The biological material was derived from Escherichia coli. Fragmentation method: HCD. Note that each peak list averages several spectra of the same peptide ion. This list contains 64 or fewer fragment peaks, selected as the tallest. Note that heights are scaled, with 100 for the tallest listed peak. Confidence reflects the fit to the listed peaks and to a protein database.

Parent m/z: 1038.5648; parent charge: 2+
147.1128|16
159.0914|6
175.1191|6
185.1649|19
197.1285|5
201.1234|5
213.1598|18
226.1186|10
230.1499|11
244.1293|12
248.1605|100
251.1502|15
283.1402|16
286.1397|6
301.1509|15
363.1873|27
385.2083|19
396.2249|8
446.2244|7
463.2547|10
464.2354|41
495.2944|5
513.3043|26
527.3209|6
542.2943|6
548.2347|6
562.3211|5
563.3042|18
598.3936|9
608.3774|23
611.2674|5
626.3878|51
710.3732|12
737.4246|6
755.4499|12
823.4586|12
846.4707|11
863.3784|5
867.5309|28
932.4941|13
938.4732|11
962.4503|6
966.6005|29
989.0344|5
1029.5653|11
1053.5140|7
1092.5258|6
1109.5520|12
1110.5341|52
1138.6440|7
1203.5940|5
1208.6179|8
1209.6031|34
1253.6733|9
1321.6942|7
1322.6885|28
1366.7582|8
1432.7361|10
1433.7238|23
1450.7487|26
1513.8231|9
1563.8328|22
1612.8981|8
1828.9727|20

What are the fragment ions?
147.1128 y1; 248.1605 y2; 363.1873 y3; 464.2354 y4; 563.3042 y5; 710.3732 y6; 823.4586 y7; 1053.5140 y9; 1110.5341 y10; 1209.6031 y11; 1322.6885 y12; 1450.7487 y13; 1563.8328 y14; 846.4707 y15++; 932.4941 y17++; 989.0344 y18++; 213.1598 b2; 385.2083 b4; 513.3043 b5; 626.3878 b6; 867.5309 b8; 966.6005 b9; 1138.6440 b11; 1253.6733 b12; 1366.7582 b13; 1513.8231 b14; 1612.8981 b15; 1828.9727 b17; 230.1499 y2-H2O; 446.2244 y4-H2O; 1092.5258 y10-H2O; 1432.7361 y13-H2O; 1433.7238 y13-NH3; 495.2944 b5-H2O; 608.3774 b6-H2O; 737.4246 b7-NH3; 185.1649 a2; 598.3936 a6; 1029.5653 precursor-H2O++; 201.1234 int VT; 244.1293 int DK; 286.1397 int LGD; 301.1509 int GDK

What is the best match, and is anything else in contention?
VLGDKIQLVGDDLFVTN(deam)TK, probability 99%